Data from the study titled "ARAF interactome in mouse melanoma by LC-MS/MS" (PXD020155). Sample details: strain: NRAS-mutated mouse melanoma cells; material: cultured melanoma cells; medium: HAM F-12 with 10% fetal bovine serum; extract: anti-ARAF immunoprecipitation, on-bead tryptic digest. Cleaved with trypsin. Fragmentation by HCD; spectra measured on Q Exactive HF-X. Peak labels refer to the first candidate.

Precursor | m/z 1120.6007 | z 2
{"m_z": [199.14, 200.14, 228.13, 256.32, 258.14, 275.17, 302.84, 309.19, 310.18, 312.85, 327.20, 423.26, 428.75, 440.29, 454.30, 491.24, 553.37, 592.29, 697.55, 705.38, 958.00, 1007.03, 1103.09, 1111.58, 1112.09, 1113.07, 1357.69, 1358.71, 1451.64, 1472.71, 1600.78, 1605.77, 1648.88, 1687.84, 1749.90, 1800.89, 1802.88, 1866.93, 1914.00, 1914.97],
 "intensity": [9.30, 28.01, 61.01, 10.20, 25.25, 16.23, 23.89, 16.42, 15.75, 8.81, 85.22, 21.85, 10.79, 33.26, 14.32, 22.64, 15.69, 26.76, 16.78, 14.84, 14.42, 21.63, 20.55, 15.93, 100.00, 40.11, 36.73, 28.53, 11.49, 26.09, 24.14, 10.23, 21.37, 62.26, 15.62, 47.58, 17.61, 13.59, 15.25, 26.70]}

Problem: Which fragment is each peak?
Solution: 275.17 [y2 +QK]; 491.24 [y4 +SE]; 592.29 [y5 +T]; 705.38 [y6 +L]; 1357.69 [y11]; 1472.71 [y12 +D]; 1600.78 [y13 +Q]; 1687.84 [y14 +S]; 1800.89 [y15 +L]; 1914.00 [y16 +I]; 1007.03 [y17 2+ +V]; 228.13 [b2 +QV]; 327.20 [b3 +V]; 440.29 [b4 +I]; 553.37 [b5 +L]; 1648.88 [b14]; 258.14 [y2-NH3]; 309.19 [b3-H2O]; 310.18 [b3-NH3]; 423.26 [b4-NH3]; 200.14 [a2]; 1111.58 [parent-H2O 2+]; 1112.09 [parent-NH3 2+]; 199.14 [internal-VV]

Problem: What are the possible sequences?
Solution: QVVILSQDSFYRVLTSEQK, confident

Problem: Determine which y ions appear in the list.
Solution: y2, y4, y5, y6, y11, y12, y13, y14, y15, y16 and y17.

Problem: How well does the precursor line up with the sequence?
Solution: The m/z should be 1120.5997 in theory, so the error is +0.9 ppm.